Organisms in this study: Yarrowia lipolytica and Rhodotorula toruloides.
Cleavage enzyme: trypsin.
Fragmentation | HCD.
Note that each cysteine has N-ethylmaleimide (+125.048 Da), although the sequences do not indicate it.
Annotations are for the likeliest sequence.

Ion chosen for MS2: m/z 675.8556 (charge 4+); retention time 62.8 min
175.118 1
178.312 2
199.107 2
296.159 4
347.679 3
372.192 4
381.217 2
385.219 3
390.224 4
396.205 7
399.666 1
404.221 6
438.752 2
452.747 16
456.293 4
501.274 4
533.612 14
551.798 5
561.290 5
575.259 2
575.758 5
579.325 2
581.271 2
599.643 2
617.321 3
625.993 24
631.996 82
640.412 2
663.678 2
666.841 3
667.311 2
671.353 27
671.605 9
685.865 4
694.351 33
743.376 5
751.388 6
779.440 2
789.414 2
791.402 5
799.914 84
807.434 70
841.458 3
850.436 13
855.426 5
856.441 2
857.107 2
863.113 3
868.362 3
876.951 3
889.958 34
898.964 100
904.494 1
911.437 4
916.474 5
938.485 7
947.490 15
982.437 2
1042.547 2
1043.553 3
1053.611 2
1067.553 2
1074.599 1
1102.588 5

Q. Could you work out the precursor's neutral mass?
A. First m/z − 1.00728, then × 4: 2699.393 Da.

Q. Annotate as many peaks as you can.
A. {"y1": 175.118, "y3": 404.221, "y6": 743.376, "y6(2+)": 372.192, "y9": 1067.553, "y11(2+)": 685.865, "y12(2+)": 751.388, "y13(2+)": 799.914, "y13(3+)": 533.612, "y14(2+)": 850.436, "y15(2+)": 898.964, "y15(3+)": 599.643, "y16(2+)": 947.490, "y16(3+)": 631.996, "y22(3+)": 863.113, "b3": 385.219, "b5": 579.325, "b6": 694.351, "b6(2+)": 347.679, "b7": 807.434, "b8": 904.494, "b8(2+)": 452.747, "b9(2+)": 501.274, "b10": 1102.588, "b10(2+)": 551.798, "y13-NH3(2+)": 791.402, "y15-H2O(2+)": 889.958, "y16-H2O(2+)": 938.485, "a7": 779.440, "a10": 1074.599, "precursor-H2O(4+)": 671.353, "precursor-NH3(4+)": 671.605, "internal PT": 199.107, "internal PPT": 296.159}

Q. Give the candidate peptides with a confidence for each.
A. IDRPPDLPPTPMFRPNIPQNQTR (confident, 99%)
Looks chimeric with: HEAAEAMGAIGSEEALPALR, 3+, precursor 675.00. Ions: y4 456.293, y6 640.412, b9 868.362, y10 1042.547